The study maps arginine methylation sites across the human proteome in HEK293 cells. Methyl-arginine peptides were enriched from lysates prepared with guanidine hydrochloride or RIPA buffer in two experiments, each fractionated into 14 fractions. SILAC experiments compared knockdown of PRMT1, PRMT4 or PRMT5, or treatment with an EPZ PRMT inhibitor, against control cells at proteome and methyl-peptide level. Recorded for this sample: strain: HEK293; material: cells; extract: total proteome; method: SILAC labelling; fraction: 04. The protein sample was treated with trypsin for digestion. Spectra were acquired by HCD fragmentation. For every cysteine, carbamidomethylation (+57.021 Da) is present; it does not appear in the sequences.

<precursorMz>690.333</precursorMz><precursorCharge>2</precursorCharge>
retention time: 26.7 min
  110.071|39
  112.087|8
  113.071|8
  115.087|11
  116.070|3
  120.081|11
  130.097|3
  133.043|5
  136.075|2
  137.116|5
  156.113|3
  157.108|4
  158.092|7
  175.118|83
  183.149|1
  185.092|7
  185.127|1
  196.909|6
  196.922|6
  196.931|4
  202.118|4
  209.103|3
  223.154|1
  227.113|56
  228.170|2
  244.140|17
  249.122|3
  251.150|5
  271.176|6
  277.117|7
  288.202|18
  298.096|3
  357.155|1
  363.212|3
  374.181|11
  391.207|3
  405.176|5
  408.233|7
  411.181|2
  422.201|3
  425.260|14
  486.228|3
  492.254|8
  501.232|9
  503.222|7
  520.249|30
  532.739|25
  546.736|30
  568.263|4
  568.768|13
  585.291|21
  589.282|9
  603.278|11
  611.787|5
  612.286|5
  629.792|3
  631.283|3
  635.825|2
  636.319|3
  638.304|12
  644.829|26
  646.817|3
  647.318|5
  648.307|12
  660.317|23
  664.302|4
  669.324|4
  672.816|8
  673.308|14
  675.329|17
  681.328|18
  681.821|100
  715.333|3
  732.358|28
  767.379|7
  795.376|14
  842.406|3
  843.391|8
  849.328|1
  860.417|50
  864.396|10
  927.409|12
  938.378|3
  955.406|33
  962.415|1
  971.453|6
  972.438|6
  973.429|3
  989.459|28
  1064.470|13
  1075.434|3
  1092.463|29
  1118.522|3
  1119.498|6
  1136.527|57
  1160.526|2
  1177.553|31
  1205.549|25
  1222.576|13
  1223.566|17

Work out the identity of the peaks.
175.118 [y1 +R], 288.202 [y2 +L], 425.260 [y3 +H], 585.291 [y4 +C], 732.358 [y5 +F], 860.417 [y6 +Q], 989.459 [y7 +E], 1136.527 [y8 +F], 568.768 [y8^2], 646.817 [y9^2 +R], 244.140 [b2 +SR], 391.207 [b3 +F], 520.249 [b4 +E], 648.307 [b5 +Q], 795.376 [b6 +F], 955.406 [b7 +C], 1092.463 [b8 +H], 546.736 [b8^2], 1205.549 [b9 +L], 603.278 [b9^2], 157.108 [y1-H2O], 158.092 [y1-NH3], 271.176 [y2-NH3], 408.233 [y3-NH3], 568.263 [y4-NH3], 715.333 [y5-NH3], 843.391 [y6-NH3], 422.201 [y6-NH3^2], 971.453 [y7-H2O], 972.438 [y7-NH3], 486.228 [y7-H2O^2], 1118.522 [y8-H2O], 1119.498 [y8-NH3], 638.304 [y9-NH3^2], 227.113 [b2-NH3], 374.181 [b3-NH3], 503.222 [b4-NH3], 631.283 [b5-NH3], 938.378 [b7-NH3], 1075.434 [b8-NH3], 363.212 [a3], 492.254 [a4], 767.379 [a6], 927.409 [a7], 1064.470 [a8], 1177.553 [a9], 681.328 [prec-H2O^2], 681.821 [prec-NH3^2], 223.154 [int(HL-CO)], 249.122 [int(FE-CO)], 251.150 [int(HL)], 277.117 [int(FE)], 298.096 [int(CH)], 405.176 [int(FEQ)], 411.181 [int(CHL)], 110.071 [Imm-H], 112.087 [Imm-R-NH3], 120.081 [Imm-F], 133.043 [Imm-C(cam)], 647.318 [y9^2 iso1]

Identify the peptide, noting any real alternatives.
SRFEQFCHLR (prob. 0.99)